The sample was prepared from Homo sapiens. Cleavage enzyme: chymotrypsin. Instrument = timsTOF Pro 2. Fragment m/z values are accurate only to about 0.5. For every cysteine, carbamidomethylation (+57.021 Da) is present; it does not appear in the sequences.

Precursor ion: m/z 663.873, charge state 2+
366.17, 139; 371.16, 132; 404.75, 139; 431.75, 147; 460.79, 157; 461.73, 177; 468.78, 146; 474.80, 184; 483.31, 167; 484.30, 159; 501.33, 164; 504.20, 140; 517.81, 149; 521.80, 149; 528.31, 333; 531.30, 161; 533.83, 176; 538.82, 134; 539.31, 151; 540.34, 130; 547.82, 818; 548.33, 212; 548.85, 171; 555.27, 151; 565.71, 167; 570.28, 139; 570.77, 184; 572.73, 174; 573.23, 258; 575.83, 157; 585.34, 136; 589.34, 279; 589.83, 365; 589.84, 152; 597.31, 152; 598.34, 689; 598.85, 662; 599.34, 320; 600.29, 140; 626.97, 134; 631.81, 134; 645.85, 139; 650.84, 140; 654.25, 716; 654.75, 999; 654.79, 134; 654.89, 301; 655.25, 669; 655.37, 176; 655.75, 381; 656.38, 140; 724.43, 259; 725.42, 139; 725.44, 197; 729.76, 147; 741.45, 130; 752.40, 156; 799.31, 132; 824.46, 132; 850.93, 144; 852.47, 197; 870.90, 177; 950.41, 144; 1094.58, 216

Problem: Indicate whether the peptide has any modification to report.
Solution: Modifications to report: none.

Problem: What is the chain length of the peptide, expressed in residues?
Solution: Length: 11 residues.

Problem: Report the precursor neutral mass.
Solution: By the relation M = (m/z − 1.00728) × 2, M is 1325.731 Da.

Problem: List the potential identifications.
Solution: KNREPVQLETL
Probability: 99%

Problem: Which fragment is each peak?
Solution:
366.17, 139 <?>; 371.16, 132 <a3>; 404.75, 139 <?>; 431.75, 147 <?>; 460.79, 157 <?>; 461.73, 177 <?>; 468.78, 146 <?>; 474.80, 184 <?>; 483.31, 167 <?>; 484.30, 159 <?>; 501.33, 164 <?>; 504.20, 140 <?>; 517.81, 149 <?>; 521.80, 149 <?>; 528.31, 333 <b4>; 531.30, 161 <?>; 533.83, 176 <?>; 538.82, 134 <?>; 539.31, 151 <?>; 540.34, 130 <?>; 547.82, 818 <b9^2>; 548.33, 212 <?>; 548.85, 171 <?>; 555.27, 151 <?>; 565.71, 167 <?>; 570.28, 139 <?>; 570.77, 184 <?>; 572.73, 174 <?>; 573.23, 258 <?>; 575.83, 157 <?>; 585.34, 136 <y5-H2O>; 589.34, 279 <?>; 589.83, 365 <?>; 589.84, 152 <?>; 597.31, 152 <?>; 598.34, 689 <b10^2>; 598.85, 662 <?>; 599.34, 320 <?>; 600.29, 140 <?>; 626.97, 134 <?>; 631.81, 134 <?>; 645.85, 139 <?>; 650.84, 140 <?>; 654.25, 716 <?>; 654.75, 999 <prec-H2O^2>; 654.79, 134 <?>; 654.89, 301 <?>; 655.25, 669 <?>; 655.37, 176 <?>; 655.75, 381 <?>; 656.38, 140 <?>; 724.43, 259 <b6>; 725.42, 139 <b6 M+1>; 725.44, 197 <?>; 729.76, 147 <?>; 741.45, 130 <?>; 752.40, 156 <?>; 799.31, 132 <?>; 824.46, 132 <?>; 850.93, 144 <?>; 852.47, 197 <b7>; 870.90, 177 <?>; 950.41, 144 <?>; 1094.58, 216 <b9>

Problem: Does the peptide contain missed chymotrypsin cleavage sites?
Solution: Number missed: 1, directly after L8.

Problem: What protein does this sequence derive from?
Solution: Small nuclear ribonucleoprotein Sm D1 (SNRPD1, P62314), residues 48 to 58.